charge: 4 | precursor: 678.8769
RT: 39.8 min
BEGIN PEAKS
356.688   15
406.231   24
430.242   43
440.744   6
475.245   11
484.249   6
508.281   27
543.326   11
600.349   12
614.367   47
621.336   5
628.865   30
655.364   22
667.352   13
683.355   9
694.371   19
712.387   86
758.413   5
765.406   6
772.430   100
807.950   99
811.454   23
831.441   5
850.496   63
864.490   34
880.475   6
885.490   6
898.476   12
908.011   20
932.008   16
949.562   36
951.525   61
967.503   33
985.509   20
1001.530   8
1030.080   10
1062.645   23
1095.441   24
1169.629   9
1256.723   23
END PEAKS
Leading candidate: HLSGLFGVSSLAWTGHLVHVAIPASR (confidence 99%)
PTMs: none
Error: +4.6 ppm
Intensity explained: 91%
Bond coverage: 17 of 25
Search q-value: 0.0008
Precursor neutral mass: 2711.478 Da
Peptide ends: one end was not made by the enzyme
Order not shown by the fragments: H1-L5, W13-T14, P23-R26
Marked peaks:
430.242  y4
543.326  y5
614.367  y6
850.496  y8
949.562  y9
1062.645  y10
600.349  y11++
1256.723  y12
628.865  y12++
772.430  y14++
807.950  y15++
864.490  y16++
908.011  y17++
951.525  y18++
508.281  b5
655.364  b6
712.387  b7
356.688  b7++
811.454  b8
406.231  b8++
898.476  b9
985.509  b10
1169.629  b12
932.008  b18++
667.352  b19+++
694.371  b7-H2O
880.475  b9-H2O
440.744  b9-H2O++
967.503  b10-H2O
484.249  b10-H2O++

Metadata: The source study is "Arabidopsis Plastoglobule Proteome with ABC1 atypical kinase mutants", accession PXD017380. The origin of the sample is Arabidopsis thaliana. Sample conditions: strain: Col-0; time: 2.5 weeks growth; medium: soil, 16 hour photoperiod. Protein cleavage by trypsin. What were the spectra measured on? Q Exactive.